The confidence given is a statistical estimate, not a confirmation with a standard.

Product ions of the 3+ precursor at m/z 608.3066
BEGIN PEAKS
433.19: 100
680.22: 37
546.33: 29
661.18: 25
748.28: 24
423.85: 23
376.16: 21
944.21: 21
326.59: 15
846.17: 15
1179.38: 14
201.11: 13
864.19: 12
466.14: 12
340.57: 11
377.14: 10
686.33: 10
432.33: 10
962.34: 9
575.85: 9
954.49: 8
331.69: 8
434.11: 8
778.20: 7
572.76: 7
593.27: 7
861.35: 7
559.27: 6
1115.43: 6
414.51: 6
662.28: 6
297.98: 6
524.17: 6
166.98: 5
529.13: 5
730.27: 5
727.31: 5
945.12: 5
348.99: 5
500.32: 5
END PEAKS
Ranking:
* [TMT6plex]-FM[Oxidation]SS[Phospho]PSLSDLGK[TMT6plex] | weak, 60%
* [TMT6plex]-FM[Oxidation]S[Phospho]SPSLSDLGK[TMT6plex] | weak, 40%
The peaks do not settle the modification site.
Protein: Proline-rich protein 5 (PRR5, P85299)
Species: Homo sapiens
Assignments (first sequence):
376.16,y1
433.19,y2
546.33,y3
661.18,y4
748.28,y5
861.35,y6
524.17,b2
778.20,b4
962.34,b6
730.27,y5-H2O
593.27,b3-H2O
680.22,b4-H3PO4
340.57,b4-H3PO4++
944.21,b6-H2O
572.76,b8-H2O++
1179.38,b9-H3PO4
466.14,y7-NH3++ or y7-H2O++
575.85,precursor-H3PO4+++
434.11,y2 iso1
662.28,y4 iso1
945.12,b6-H2O iso1

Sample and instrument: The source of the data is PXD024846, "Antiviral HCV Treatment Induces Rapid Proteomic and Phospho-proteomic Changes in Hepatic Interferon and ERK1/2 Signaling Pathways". Taxon: Homo sapiens. Experimental condition: material: liver biopsy; clinical group: chronic hepatitis C virus infection; treatment: before and after direct-acting antiviral therapy mixed in TMT plex. The experiment used Orbitrap Fusion as its mass spectrometer. Fragment masses are of low resolution, good to about 0.5 m/z.